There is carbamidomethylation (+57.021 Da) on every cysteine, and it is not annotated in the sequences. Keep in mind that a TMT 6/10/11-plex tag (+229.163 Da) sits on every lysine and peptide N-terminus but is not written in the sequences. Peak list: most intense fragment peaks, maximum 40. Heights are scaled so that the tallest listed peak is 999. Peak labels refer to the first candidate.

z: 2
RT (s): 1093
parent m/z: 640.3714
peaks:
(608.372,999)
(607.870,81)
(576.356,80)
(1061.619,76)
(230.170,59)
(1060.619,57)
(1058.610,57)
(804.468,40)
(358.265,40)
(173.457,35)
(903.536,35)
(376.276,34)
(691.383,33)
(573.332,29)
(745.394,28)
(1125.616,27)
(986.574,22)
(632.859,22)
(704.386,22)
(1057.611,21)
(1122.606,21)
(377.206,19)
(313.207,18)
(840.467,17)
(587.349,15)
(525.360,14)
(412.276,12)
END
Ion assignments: y1 = 376.276, y3 = 576.356, y4 = 691.383, y5 = 804.468, y6 = 903.536, b1 = 377.206, b4 = 704.386, y1-H2O = 358.265, b2-CH4SO = 412.276, b3-CH4SO = 525.360, b6-CH4SO = 840.467, precursor-CH4SO++ = 608.372, intact tag = 230.170
Ranking:
  M(ox)VLDAEK (probable, 90%)
Elemental formula: C50[13C]8H100N10[15N]2O17S
Calculated monoisotopic mass: 1278.7259 Da
Precursor error: +1.8 ppm
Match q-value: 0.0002
Protein match: Heat shock 70 kDa protein 1-like (HSPA1L, P34931)
Protein positions: 520-526
Protein's organism: Homo sapiens

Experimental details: The sample was obtained from Homo sapiens. Digestion protease: trypsin. Which instrument and fragmentation? Orbitrap Fusion and HCD.